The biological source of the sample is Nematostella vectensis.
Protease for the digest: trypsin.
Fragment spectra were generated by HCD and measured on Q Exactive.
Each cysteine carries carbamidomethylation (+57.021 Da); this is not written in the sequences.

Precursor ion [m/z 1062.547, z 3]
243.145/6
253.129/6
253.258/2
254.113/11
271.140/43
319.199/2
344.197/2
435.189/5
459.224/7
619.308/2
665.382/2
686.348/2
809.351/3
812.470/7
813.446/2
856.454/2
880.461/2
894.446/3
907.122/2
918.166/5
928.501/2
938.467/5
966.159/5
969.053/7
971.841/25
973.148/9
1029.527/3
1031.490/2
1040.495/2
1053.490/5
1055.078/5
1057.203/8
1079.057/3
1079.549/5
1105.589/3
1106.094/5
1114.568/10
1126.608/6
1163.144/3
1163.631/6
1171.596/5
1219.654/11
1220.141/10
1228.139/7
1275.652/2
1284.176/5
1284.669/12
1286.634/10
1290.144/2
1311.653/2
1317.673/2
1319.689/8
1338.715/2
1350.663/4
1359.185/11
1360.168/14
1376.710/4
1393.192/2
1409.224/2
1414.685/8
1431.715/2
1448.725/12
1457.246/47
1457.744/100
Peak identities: b3-H2O at 254.11; b4 at 435.19; b6 at 619.31; y16^2 at 812.47; y19^2 at 969.05; y21^2 at 1055.08; y22^2 at 1105.59; y22^2 iso1 at 1106.09; y24^2 at 1219.65; y25-NH3^2 at 1275.65; y25^2 at 1284.18; y25^2 iso1 at 1284.67; y26^2 at 1319.69; y28^2 at 1457.74
Call: AAEYLAENNTGDNAKPVVSFIAGVTAPPGRR, probability 90%
Mods: none | Molecular formula: C139H221N41O45 | Explained intensity: 35% | Bond coverage: 9 of 30 | Source protein: Succinate--CoA ligase [ADP/GDP-forming] subunit alpha, mitochondrial (NEMVEDRAFT_v1g246109, A7SLY9) | Observed mass: 3184.619 Da | Stretches of unproven order: A1-E3, G11-D12, N13-K15, P16-R31